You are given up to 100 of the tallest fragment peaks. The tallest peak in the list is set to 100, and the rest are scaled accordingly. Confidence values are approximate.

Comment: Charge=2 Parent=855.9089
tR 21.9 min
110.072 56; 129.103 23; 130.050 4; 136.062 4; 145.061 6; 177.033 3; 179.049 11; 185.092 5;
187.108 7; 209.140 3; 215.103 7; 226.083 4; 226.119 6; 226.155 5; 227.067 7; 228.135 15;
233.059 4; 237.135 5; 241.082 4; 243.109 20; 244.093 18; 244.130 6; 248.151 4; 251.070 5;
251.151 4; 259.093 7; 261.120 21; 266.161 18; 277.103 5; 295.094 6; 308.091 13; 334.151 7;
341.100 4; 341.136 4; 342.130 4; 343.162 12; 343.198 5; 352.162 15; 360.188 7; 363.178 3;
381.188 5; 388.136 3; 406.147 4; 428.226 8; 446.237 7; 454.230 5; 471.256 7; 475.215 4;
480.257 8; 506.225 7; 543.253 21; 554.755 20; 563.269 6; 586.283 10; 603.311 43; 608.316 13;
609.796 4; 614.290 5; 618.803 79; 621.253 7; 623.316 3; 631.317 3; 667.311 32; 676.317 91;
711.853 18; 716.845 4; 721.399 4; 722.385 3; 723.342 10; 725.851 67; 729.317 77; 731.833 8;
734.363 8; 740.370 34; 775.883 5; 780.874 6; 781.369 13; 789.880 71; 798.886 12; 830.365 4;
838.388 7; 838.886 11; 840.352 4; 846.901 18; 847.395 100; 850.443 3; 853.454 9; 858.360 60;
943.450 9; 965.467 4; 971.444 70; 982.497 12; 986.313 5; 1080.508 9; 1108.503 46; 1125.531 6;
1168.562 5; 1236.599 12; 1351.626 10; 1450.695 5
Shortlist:
  [Acetyl]-AASRDADEIHKDVQN (99%)
Formula: C69H111N23O28
Calculated mass: 1709.7969 Da
Precursor mass error: +3.7 ppm
Cleavages seen: 12 of 14
Species: Mus musculus
Precursor neutral mass: 1709.803 Da
Residues the ladder does not order: A1-A2, S3-R4
Peak assignments:
110.072	H immonium
185.092	b2
187.108	internal-DV-CO
215.103	internal-DV
228.135	internal-VQ
243.109	y2-H2O
244.093	y2-NH3
244.130	a3
251.151	internal-IH
261.120	y2
266.161	internal-HK
343.162	y3-NH3
343.198	internal-KDV
360.188	y3
381.188	internal-HKD
428.226	b4
471.256	internal-KDVQ
475.215	y4
480.257	internal-HKDV
543.253	b5
554.755	b10^2+
586.283	y5-NH3
603.311	y5
609.796	b11-H2O^2+
614.290	b6
618.803	b11^2+
667.311	b12-H2O^2+
676.317	b12^2+
716.845	b13-H2O^2+
723.342	y6-NH3
725.851	b13^2+
729.317	b7
740.370	y6
780.874	b14-H2O^2+
781.369	b14-NH3^2+
789.880	b14^2+
830.365	a8
840.352	b8-H2O
846.901	precursor-H2O^2+
847.395	precursor-NH3^2+
853.454	y7
858.360	b8
943.450	a9
965.467	y8-NH3
971.444	b9
982.497	y8
1080.508	a10
1108.503	b10
1168.562	y10
1236.599	b11
1351.626	b12
1450.695	b13

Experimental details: This sample is of Mus musculus origin. Heat-stabilized tissue extracted with 0.5% acetic acid or 6 M urea, 10 kDa MWCO filtration, C8 StageTips, no reduction/alkylation; nano-LC C18 160 min gradient on Q Exactive/QE HF, top6 HCD DDA. Experimental condition: material: liver; strain: C57BL/KS; genotype: Lepr db/+; health: lean control; time: age 15 weeks. The analysis was done without digesting the sample with a protease. Fragmentation used: HCD.